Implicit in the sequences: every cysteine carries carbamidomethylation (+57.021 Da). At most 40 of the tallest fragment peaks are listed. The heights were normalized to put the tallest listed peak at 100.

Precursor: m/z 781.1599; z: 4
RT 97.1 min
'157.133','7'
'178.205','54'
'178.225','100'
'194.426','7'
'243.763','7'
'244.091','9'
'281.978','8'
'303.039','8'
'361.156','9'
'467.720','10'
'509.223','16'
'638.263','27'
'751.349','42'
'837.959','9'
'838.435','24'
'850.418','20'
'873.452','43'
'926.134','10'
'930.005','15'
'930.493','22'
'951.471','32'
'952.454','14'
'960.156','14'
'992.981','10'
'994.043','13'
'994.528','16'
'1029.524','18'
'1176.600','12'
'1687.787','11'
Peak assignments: 509.223 (y4); 638.263 (y5 +E); 751.349 (y6 +L); 850.418 (y7 +V); 951.471 (y8 +T); 873.452 (b14^2+); 930.005 (b15^2+ +L); 467.720 (y8-NH3^2+)
Proposed sequence: LLAHK[GG]IQSPQEWEALQALTVLEACMK (confidence 90%)
Modifications: a diglycine remnant of ubiquitin on K5; Molecular formula: C138H225N37O41S2; Matched intensity: 35%; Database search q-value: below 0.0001; Taxon: Homo sapiens; Stretches of unproven order: L1-A14, Q16-L18, A23-K26

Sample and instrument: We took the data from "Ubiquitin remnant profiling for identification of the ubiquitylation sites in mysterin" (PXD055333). The origin of the sample is Homo sapiens. Conditions of this sample: strain: HEK293T; material: cells; genotype: mysterin wild type overexpression; extract: K-ε-GG ubiquitin remnant peptide enrichment. The protein sample was treated with trypsin for digestion. MS/MS on Orbitrap Fusion Lumos, fragmentation by HCD.